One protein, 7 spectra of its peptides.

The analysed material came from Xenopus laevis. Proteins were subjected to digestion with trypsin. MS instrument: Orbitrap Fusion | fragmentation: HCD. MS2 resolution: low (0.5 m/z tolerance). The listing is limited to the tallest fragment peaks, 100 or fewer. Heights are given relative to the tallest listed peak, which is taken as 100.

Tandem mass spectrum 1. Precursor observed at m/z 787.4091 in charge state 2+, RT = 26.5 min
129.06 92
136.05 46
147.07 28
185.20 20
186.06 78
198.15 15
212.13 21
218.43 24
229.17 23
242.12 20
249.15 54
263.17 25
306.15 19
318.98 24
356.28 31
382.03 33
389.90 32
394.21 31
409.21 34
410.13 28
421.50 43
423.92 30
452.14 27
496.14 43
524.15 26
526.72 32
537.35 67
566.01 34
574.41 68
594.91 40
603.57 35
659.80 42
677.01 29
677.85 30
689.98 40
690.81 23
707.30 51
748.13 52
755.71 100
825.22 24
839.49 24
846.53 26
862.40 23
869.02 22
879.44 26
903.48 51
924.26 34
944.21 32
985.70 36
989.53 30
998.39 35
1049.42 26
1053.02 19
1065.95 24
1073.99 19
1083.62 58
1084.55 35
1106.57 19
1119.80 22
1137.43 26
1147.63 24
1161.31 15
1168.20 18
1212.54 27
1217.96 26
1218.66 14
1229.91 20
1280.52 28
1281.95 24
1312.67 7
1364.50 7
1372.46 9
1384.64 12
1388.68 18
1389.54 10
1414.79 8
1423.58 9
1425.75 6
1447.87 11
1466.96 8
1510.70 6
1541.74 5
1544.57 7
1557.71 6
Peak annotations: 129.06 (y1-H2O); 147.07 (y1); 186.06 (b2); 356.28 (b4); 409.21 (y3); 452.14 (y8++); 524.15 (b6); 526.72 (b11++); 574.41 (y10++); 825.22 (b9); 903.48 (y8); 1147.63 (y10 or b12-H2O); 1218.66 (y11); 1280.52 (b13); 1388.68 (y13); 1389.54 (y13 isotope)
Possible identities:
- GQIGAPM[+15.9949]PGKVIDM[+15.9949]K | very high, 99%

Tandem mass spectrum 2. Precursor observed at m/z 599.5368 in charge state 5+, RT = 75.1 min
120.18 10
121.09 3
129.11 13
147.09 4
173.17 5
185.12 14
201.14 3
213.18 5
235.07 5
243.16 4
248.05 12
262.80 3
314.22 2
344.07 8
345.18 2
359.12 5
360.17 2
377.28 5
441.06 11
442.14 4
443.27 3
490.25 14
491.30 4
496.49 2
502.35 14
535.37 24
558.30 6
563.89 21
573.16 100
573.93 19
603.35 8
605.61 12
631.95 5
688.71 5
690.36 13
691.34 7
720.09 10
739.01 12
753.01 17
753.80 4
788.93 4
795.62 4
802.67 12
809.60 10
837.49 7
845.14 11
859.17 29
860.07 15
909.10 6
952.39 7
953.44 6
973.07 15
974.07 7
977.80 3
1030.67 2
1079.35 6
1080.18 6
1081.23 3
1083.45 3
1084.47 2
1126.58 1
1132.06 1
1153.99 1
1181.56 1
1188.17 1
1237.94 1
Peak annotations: 120.18 (imm F); 129.11 (y1-H2O); 147.09 (y1); 185.12 (a2); 213.18 (b2); 248.05 (y2); 359.12 (y3-H2O); 377.28 (y3); 490.25 (y4); 491.30 (y4 isotope); 535.37 (b15+++); 573.16 (b16+++); 603.35 (y5); 605.61 (b17+++); 690.36 (y6); 691.34 (y6 isotope); 720.09 (b20+++); 802.67 (b15++); 837.49 (y7); 859.17 (b16++ or y16++); 952.39 (y8); 1079.35 (b20++); 1083.45 (y9); 1084.47 (y9 isotope)
Possible identities:
- VLKDLPRIEGRPGATLPPMDFSILETK | very high, 99%

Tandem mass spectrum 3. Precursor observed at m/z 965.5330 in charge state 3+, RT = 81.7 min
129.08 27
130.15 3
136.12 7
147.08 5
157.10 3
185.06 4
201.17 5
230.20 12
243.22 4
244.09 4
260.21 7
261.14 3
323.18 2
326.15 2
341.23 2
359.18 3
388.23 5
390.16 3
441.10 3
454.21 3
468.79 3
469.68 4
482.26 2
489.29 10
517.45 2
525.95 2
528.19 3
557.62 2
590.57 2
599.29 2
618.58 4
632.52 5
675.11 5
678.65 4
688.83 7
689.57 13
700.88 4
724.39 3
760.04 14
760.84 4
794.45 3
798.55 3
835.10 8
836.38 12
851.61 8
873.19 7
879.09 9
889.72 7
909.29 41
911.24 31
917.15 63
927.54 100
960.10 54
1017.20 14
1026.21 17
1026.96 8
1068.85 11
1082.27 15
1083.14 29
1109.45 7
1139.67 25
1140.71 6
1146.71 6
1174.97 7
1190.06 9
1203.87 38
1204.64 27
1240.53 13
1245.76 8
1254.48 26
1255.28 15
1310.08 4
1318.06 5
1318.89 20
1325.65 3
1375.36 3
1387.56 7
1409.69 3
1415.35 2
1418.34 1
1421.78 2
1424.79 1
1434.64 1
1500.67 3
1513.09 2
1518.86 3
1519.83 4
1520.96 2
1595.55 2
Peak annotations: 129.08 (y1-H2O); 147.08 (y1); 201.17 (a2); 243.22 (y2-NH3); 260.21 (y2); 326.15 (b3); 388.23 (y3); 482.26 (b4); 489.29 (y4); 618.58 (y5); 632.52 (b12++); 688.83 (b13++); 724.39 (b6); 760.04 (y13++ or b21+++); 879.09 (b24+++); 909.29 (b17++); 917.15 (b25+++); 927.54 (y25+++); 1017.20 (b19-H2O++); 1026.21 (b19++); 1082.27 (b20++); 1203.87 (b22++); 1254.48 (b23++); 1421.78 (y12); 1518.86 (y13)
Possible identities:
- DLPRIEGRPGATLPPMDFSILETKLK | very high, 99%

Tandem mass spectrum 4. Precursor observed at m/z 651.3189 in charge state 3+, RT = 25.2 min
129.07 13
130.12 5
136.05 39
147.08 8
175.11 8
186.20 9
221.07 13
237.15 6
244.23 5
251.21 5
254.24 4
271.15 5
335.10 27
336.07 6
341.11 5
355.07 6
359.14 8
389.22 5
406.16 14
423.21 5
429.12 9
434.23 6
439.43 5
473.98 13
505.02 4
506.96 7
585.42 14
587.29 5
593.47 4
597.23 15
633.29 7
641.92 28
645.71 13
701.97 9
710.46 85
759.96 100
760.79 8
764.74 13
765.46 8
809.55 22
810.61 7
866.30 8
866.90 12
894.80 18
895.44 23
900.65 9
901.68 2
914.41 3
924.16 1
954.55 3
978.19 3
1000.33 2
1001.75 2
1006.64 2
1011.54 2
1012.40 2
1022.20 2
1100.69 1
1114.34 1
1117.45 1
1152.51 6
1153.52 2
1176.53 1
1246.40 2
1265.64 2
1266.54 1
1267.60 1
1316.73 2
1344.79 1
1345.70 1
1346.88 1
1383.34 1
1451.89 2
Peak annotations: 136.05 (imm Y); 175.11 (y1); 221.07 (b2); 335.10 (b3); 406.16 (a4); 434.23 (b4); 439.43 (y7++); 473.98 (b8++ or y11+++); 585.42 (y9++); 593.47 (b15+++); 597.23 (y15+++); 641.92 (y10++); 645.71 (precursor-H2O+++); 710.46 (y11++); 759.96 (y12++); 765.46 (b7-H2O); 809.55 (y13++); 866.90 (y14++); 894.80 (y15++); 1152.51 (y9-NH3); 1153.52 (y9-NH3 isotope); 1265.64 (y10-NH3); 1266.54 (y10-NH3 isotope)
Possible identities:
- YGNVVHLYERDCSIQR | very high, 99%

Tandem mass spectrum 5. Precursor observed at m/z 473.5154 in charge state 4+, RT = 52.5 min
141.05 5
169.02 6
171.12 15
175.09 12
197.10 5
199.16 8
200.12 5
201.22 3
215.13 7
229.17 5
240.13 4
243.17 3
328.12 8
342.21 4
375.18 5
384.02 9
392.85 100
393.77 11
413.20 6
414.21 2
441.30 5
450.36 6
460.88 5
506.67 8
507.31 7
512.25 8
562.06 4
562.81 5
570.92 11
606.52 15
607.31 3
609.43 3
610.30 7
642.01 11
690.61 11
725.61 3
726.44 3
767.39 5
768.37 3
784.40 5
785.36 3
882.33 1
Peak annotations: 171.12 (a2); 175.09 (y1); 199.16 (b2); 328.12 (b3); 392.85 (y6++); 413.20 (a4); 441.30 (b4); 450.36 (y7++); 506.67 (y8++); 512.25 (b5); 570.92 (y9++); 606.52 (y10++); 609.43 (b6); 642.01 (y11++); 690.61 (y12++); 767.39 (y6-NH3); 768.37 (y6-NH3 isotope); 784.40 (y6); 785.36 (y6 isotope)
Possible identities:
- VVEIAPAAQLDPQLRDR | very high, 99%

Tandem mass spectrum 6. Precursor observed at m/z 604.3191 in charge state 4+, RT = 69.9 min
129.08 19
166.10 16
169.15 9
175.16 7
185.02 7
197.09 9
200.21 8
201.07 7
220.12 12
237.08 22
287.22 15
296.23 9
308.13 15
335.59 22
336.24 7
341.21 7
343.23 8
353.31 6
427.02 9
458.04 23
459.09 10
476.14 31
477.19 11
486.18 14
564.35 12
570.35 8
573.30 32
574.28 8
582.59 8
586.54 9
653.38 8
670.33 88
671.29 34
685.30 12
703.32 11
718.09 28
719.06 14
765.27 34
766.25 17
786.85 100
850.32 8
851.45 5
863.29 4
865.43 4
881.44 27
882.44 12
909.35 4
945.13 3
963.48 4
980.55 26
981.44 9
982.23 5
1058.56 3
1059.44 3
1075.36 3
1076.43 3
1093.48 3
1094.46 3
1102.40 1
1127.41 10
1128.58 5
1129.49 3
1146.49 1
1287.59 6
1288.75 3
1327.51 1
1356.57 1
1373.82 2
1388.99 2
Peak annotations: 175.16 (y1); 200.21 (b2); 287.22 (y5++); 335.59 (y6++); 343.23 (b7++); 476.14 (y4); 477.19 (y4 isotope); 564.35 (y10++); 570.35 (b6); 573.30 (y5); 574.28 (y5 isotope); 653.38 (y6-NH3); 670.33 (y6); 671.29 (y6 isotope); 685.30 (b7); 718.09 (y13++); 765.27 (b8-NH3); 766.25 (b8-NH3 isotope); 865.43 (y16++); 881.44 (b9); 882.44 (b9 isotope); 980.55 (b10); 981.44 (b10 isotope); 1127.41 (y10); 1128.58 (y10 isotope); 1287.59 (b13); 1288.75 (b13 isotope)
Possible identities:
- AKPSSVDPVVPPIPMNDPPPGFR | very high, 99%

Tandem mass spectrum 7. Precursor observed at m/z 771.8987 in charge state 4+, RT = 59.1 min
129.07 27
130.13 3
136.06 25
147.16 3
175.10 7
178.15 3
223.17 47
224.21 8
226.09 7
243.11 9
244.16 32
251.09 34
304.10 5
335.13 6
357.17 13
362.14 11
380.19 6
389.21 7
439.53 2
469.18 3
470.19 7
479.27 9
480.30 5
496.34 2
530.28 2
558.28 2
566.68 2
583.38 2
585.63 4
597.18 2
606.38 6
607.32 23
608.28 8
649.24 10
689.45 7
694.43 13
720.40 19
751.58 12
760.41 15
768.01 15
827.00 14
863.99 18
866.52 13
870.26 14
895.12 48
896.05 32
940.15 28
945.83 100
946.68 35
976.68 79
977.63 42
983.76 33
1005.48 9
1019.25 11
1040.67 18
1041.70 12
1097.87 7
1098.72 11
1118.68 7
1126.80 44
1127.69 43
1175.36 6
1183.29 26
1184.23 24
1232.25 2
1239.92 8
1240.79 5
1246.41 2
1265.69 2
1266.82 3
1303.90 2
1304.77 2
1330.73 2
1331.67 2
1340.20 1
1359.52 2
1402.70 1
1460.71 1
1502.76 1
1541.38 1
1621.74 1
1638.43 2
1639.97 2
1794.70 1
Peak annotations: 136.06 (imm Y); 175.10 (y1); 223.17 (a2); 251.09 (b2); 362.14 (b3-H2O); 380.19 (b3); 439.53 (y7++); 479.27 (b4); 606.38 (y5); 607.32 (b5); 608.28 (b5 isotope); 649.24 (b11++); 720.40 (b6); 751.58 (y19+++); 827.00 (y21+++); 866.52 (y14++); 895.12 (y15++); 945.83 (y24+++); 976.68 (y16++); 1005.48 (b9); 1040.67 (y17++); 1097.87 (y18++); 1126.80 (y19++); 1183.29 (y20++); 1303.90 (y22++)
Possible identities:
- HIEVQILGDKYGNVVHLYERDCSIQR | very high, 99%

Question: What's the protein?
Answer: Pyruvate carboxylase (LOC108715122, A0A1L8GCZ4).

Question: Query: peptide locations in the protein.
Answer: HIEVQILGDKYGNVVHLYERDCSIQR (244-269), YGNVVHLYERDCSIQR (254-269), VVEIAPAAQLDPQLRDR (274-290), AKPSSVDPVVPPIPMNDPPPGFR (520-542), VLKDLPRIEGRPGATLPPMDFSILETK (967-993), DLPRIEGRPGATLPPMDFSILETKLK (970-995), GQIGAPMPGKVIDMK (1109-1123).

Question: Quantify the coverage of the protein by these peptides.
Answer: 9% coverage, from 110 of 1177 residues.